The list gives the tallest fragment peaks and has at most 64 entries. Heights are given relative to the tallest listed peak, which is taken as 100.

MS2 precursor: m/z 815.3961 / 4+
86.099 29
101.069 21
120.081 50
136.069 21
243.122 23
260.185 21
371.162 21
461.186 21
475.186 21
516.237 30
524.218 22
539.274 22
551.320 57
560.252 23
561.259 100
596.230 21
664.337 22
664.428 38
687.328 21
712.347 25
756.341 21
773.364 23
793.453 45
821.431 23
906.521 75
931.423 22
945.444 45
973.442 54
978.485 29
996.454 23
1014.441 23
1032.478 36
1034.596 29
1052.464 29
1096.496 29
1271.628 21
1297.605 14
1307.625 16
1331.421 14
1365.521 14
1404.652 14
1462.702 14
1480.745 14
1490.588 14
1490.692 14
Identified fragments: 551.320 -> y5, 793.453 -> y7 +EI, 906.521 -> y8 +L, 1034.596 -> y9 +Q, 1271.628 -> y23^2+, 931.423 -> b17^2+, 120.081 -> imm. F
Candidate sequences:
* SLC[Carbamidomethyl]NLEESITSAGRDDLESFQLEISGFLK	60%
Precursor neutral mass: 3257.555 Da

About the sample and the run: Species: Homo sapiens. The protease here was trypsin. For these measurements the instrument was TripleTOF 5600.